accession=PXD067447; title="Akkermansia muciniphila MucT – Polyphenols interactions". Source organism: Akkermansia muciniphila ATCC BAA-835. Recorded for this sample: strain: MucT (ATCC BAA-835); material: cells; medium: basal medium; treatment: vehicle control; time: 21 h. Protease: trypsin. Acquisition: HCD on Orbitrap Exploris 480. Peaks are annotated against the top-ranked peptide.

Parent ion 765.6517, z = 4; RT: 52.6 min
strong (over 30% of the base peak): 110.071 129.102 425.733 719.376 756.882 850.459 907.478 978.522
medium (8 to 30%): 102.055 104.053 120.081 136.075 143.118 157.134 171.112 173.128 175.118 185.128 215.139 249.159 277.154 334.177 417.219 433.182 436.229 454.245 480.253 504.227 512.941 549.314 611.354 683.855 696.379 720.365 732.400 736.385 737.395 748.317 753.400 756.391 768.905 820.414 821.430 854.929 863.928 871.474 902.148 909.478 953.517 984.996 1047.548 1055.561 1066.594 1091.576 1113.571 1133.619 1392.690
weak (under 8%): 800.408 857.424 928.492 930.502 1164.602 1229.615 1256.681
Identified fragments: y1 +R at 175.12 | y3 +NF at 436.23 | y4 +I at 549.31 | y5 +F at 696.38 | y6 +G at 753.40 | y7 +P at 850.46 | y7^2 at 425.73 | y8 +G at 907.48 | y8^2 at 454.25 | y9 +A at 978.52 | b2 +AL at 185.13 | b6 at 611.35 | b9 +ADR at 953.52 | b10 +I at 1066.59 | b13^2 +GQD at 683.86 | b14^2 +A at 719.38 | b15^2 +V at 768.91 | b16^2 +C at 820.41 | b17^2 +S at 863.93 | b19^2 +LE at 985.00 | y6-NH3 at 736.39 | y7-NH3^2 at 417.22 | b17-H2O^2 at 854.93 | a2 at 157.13 | internal-VA-CO at 143.12 | internal-VA at 171.11 | immonium E at 102.06 | immonium F at 120.08
First choice: ALAQQVADRIGQDAVCSLEIAGPGFINFR (99%)
Chemical formula: C134H215N39O41S
Calculated mass: 3058.5658 Da
Mass error: +3.9 ppm
Backbone bonds with an ion: 18 of 28
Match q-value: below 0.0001
Species: Akkermansia muciniphila